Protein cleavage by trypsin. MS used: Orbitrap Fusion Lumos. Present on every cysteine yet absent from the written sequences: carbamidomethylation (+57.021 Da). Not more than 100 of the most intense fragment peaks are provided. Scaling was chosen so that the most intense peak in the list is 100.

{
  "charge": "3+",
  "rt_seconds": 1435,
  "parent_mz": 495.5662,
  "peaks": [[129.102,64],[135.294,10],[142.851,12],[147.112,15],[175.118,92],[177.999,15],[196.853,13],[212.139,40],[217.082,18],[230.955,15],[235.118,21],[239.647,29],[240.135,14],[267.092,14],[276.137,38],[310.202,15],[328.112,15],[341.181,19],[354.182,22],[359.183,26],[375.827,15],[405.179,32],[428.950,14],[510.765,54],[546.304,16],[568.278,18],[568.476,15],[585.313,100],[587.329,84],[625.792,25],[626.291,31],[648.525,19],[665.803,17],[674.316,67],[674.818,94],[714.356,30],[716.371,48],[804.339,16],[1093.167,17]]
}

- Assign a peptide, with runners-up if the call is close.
  HPDDLAENDFRR
Estimated confidence: confident, 99%

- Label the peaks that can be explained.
  674.82: y11^2+ isotope; 175.12: y1; 674.32: y11^2+; 510.77: y8^2+; 626.29: y10^2+ isotope; 239.65: y3^2+; 625.79: y10^2+; 354.18: y5^2+; 235.12: b2; 568.28: y9^2+; 665.80: y11-NH3^2+; 328.11: internal-PDD

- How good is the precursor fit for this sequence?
  The deviation from the calculated m/z of 495.5674 is -2.4 ppm.